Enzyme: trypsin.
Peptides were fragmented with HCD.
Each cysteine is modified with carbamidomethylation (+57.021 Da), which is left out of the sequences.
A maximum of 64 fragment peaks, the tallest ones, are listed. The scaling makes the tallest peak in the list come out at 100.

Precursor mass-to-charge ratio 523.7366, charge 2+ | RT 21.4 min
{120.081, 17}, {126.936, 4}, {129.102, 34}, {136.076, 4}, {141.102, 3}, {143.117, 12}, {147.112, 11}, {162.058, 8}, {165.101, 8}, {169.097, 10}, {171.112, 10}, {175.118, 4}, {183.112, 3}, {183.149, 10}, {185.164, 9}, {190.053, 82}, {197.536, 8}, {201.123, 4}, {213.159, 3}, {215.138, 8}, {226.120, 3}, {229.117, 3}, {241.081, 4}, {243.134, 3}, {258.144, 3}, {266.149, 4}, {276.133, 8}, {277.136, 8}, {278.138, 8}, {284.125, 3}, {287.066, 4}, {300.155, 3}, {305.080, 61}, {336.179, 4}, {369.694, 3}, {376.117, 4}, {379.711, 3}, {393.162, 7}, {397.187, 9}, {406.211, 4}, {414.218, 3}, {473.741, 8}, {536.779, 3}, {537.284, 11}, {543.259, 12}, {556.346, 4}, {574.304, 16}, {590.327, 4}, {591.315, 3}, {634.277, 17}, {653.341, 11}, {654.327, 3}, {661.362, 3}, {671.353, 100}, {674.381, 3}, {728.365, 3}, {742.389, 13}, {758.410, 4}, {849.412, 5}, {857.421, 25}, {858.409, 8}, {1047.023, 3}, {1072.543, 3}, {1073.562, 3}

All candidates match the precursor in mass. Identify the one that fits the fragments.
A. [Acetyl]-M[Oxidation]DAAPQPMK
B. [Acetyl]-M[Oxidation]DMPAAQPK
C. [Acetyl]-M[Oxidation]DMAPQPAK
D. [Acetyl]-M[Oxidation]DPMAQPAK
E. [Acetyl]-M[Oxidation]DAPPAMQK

E, sequence [Acetyl]-M[Oxidation]DAPPAMQK.

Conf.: 0.99
Fragment annotation:
- y1, 147.112
- y3, 406.211
- y5, 574.304
- y6, 671.353
- y6^2, 336.179
- y7, 742.389
- y8, 857.421
- b1, 190.053
- b2, 305.080
- b3, 376.117
- y1-18, 129.102
- y2-17, 258.144
- y6-17, 654.327
- b2-64, 241.081
- b2-18, 287.066
- a1, 162.058
- int. AP-28, 141.102
- int. AP, 169.097
- int. APP, 266.149
- int. DAP, 284.125
- int. PPAM, 397.187